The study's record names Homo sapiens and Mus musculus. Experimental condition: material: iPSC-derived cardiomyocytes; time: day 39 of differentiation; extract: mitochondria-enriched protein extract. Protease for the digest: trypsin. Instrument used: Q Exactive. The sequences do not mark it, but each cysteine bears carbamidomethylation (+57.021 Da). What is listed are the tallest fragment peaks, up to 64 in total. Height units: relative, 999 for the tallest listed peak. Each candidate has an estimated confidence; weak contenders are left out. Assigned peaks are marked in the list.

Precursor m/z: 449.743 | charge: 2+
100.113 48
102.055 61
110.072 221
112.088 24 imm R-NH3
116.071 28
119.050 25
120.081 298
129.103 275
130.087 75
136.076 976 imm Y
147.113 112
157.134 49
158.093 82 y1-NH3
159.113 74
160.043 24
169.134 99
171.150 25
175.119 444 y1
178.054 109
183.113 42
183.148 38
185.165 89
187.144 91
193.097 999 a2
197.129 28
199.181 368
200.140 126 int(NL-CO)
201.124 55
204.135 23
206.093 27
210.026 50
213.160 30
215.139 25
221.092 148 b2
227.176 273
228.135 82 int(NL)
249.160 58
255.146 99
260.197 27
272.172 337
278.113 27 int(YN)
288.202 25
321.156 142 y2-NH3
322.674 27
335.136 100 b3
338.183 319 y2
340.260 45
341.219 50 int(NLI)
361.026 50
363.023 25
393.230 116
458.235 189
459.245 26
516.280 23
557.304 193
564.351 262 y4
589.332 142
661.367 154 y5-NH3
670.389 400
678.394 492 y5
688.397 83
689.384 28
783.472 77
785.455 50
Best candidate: GYNLIYR (prob. 0.85)
Formula: C42H63N11O11; Calculated mass: 897.4709 Da; Taxon: Homo sapiens; Measured neutral mass: 897.471 Da; Stretches of unproven order: G1-Y2
Another precursor seems to contribute: ILLVGEPR, 2+, precursor 448.78. Ions: 227.176 [b2]; 272.172 [y2]; 340.260 [b3]; 458.235 [y4]; 557.304 [y5]; 670.389 [y6]; 783.472 [y7]